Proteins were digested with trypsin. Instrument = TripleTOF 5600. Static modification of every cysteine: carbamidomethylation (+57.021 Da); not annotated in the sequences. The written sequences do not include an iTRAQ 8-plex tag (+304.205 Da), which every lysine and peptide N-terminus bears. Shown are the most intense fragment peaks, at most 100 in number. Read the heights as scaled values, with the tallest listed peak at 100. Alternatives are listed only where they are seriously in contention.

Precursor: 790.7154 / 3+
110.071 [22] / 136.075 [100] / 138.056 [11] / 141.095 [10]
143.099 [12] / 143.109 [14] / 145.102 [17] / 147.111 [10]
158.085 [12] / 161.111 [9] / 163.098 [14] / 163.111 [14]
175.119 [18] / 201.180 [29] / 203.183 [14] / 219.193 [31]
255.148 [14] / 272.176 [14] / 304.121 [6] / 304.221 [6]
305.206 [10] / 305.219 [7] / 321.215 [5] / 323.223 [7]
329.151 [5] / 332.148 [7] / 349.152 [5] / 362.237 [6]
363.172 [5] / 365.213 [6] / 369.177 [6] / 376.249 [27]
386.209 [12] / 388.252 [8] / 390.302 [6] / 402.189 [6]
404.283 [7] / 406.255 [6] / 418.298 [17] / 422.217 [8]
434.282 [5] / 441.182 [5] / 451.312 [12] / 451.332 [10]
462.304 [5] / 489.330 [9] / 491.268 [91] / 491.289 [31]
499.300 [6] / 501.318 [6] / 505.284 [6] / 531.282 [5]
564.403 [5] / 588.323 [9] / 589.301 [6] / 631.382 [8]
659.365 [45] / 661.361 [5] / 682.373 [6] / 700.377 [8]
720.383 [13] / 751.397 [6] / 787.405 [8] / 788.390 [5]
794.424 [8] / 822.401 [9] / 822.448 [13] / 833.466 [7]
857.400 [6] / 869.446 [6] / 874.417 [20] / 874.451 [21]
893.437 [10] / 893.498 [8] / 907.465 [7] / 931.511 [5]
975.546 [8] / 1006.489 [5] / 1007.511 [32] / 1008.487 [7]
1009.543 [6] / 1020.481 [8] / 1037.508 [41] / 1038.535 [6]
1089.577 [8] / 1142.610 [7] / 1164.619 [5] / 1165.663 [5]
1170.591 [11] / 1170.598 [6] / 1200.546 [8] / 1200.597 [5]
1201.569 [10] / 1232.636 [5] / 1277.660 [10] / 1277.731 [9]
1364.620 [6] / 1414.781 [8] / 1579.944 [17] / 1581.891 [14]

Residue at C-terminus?
R = arginine.

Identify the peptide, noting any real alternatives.
ADPAYANYYYSSSNLNPR (confidence 99%)

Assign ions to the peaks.
136.075	immonium Y
175.119	y1+
255.148	y2-NH3+
272.176	y2+
349.152	int. YAN
376.249	b1+
386.209	y3+
491.268	b2+
499.300	y4+
588.323	b3+
659.365	b4+
682.373	y6-H2O+
700.377	y6+
787.405	y7+
857.400	y8-NH3+
874.451	y8+
1007.511	b7+
1020.481	y9-NH3+
1037.508	y9+
1170.591	b8+
1200.546	y10+

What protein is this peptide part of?
PUM-HD domain-containing protein (Ahy_B07g087746, A0A444YCV7), residues 86 to 103 (shared; other genes: 1).

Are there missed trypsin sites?
None.